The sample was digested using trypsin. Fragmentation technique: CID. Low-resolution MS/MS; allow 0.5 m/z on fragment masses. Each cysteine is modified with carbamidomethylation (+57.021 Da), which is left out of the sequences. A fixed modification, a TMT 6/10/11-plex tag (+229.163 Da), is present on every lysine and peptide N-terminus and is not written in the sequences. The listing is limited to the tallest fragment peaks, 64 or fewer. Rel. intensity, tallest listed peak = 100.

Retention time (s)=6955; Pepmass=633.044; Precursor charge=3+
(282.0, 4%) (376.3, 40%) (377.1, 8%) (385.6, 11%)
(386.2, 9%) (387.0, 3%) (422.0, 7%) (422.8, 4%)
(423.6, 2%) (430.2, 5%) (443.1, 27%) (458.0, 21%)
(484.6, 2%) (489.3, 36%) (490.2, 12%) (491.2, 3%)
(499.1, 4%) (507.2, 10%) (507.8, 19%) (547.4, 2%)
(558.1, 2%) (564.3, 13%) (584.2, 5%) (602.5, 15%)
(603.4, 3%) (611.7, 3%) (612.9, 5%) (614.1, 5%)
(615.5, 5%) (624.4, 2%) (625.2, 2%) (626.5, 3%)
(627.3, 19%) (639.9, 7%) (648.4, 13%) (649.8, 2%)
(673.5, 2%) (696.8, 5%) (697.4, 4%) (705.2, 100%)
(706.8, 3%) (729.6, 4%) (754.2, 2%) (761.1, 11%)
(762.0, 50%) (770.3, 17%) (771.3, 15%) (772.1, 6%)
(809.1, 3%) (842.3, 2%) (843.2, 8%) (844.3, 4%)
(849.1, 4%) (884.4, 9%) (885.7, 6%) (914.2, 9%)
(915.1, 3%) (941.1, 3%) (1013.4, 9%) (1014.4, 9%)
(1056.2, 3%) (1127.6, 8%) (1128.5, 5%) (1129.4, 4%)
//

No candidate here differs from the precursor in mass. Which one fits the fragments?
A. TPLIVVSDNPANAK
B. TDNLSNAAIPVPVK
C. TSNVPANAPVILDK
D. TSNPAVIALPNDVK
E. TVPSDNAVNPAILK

Best fit: E

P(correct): 99%
Fragment matches: 376.3 y1, 489.3 y2, 602.5 y3, 673.5 y4, 770.3 y5, 385.6 y5^2, 884.4 y6, 443.1 y6^2, 430.2 b2, 614.1 b4, 843.2 b6, 914.2 b7, 458.0 b7^2, 1013.4 b8, 507.8 b8^2, 1127.6 b9, 564.3 b9^2, 648.4 b11^2, 705.2 b12^2, 761.1 b13^2, 627.3 prec-18^3, 377.1 y1+i, 490.2 y2+i, 603.4 y3+i, 844.3 b6+i, 915.1 b7+i, 1128.5 b9+i